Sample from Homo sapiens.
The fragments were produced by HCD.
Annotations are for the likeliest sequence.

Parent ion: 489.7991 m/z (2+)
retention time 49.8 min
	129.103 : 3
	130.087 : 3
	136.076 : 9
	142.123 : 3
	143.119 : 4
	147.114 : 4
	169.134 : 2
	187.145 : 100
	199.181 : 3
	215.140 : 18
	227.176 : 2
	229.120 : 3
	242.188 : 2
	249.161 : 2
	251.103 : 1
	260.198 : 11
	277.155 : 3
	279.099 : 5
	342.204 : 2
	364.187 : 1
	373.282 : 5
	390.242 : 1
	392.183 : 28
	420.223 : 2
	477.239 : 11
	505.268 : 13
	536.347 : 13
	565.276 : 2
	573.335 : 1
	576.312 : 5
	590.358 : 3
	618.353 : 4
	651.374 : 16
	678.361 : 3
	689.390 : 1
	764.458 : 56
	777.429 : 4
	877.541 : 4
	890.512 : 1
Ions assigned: 147.11 y1 +K, 260.20 y2 +I, 373.28 y3 +L, 536.35 y4 +Y, 651.37 y5 +D, 764.46 y6 +L, 877.54 y7 +L, 215.14 b2 +TL, 129.10 y1-18, 130.09 y1-17, 242.19 y2-18, 187.15 a2, 199.18 internal-LL-28, 227.18 internal-LL, 229.12 internal-LD, 249.16 internal-YL-28, 251.10 internal-DY-28, 277.16 internal-YL, 279.10 internal-DY, 342.20 internal-LLD, 390.24 internal-YLI, 392.18 internal-LDY, 505.27 internal-LLDY, 136.08 immonium Y
ID: TLLDYLIK [50%]; or TLLDYLLK [50%]
I/L variants: identical fragment masses.
Measured neutral mass: 977.584 Da